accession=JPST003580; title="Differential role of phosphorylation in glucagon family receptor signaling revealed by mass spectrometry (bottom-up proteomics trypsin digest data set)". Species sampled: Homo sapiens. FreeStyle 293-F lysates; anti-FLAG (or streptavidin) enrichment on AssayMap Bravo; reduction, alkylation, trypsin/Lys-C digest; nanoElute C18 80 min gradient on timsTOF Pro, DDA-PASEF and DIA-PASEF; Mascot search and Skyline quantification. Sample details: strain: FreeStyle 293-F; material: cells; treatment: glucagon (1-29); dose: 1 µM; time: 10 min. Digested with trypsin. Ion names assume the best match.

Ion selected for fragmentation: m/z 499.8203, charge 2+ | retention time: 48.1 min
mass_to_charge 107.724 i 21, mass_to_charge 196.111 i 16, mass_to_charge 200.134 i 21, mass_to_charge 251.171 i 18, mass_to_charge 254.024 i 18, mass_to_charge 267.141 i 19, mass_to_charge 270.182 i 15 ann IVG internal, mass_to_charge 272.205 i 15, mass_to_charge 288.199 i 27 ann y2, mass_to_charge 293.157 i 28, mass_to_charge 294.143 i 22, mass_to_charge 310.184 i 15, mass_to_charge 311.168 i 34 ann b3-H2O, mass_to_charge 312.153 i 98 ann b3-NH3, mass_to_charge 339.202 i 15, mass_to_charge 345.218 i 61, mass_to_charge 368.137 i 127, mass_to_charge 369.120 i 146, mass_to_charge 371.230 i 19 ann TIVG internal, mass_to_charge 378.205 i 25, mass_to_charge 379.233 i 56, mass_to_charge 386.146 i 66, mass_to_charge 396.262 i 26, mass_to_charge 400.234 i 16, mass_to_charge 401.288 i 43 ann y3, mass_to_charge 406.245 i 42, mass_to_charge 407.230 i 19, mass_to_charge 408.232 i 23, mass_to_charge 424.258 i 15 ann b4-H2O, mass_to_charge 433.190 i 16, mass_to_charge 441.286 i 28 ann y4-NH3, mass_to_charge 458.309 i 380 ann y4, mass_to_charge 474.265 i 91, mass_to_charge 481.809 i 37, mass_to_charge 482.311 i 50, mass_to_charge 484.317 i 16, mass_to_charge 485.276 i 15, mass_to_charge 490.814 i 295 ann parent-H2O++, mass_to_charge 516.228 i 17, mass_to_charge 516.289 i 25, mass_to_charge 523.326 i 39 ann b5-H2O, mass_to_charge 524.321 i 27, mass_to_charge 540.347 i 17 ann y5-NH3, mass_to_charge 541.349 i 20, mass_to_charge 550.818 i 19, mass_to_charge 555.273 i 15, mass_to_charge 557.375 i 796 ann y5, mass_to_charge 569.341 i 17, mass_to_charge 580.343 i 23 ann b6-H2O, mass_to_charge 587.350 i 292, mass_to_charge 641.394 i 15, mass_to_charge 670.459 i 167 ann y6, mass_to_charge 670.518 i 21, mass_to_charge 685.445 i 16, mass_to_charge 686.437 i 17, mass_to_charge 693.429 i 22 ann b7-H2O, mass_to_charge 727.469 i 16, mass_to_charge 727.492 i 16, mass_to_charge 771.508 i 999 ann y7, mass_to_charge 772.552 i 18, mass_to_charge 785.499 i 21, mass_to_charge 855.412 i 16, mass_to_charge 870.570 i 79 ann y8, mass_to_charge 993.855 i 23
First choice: QVTIVGIIR - 0.99
Modifications: none | Monoisotopic mass: 997.6284 Da | Error: -2.4 ppm | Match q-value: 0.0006 | From protein: Replication protein A 32 kDa subunit (RPA2, P15927) | Species: Homo sapiens | Measured neutral mass: 997.626 Da | Cleavage: one end was not made by the enzyme | Residues the ladder does not order: I8-R9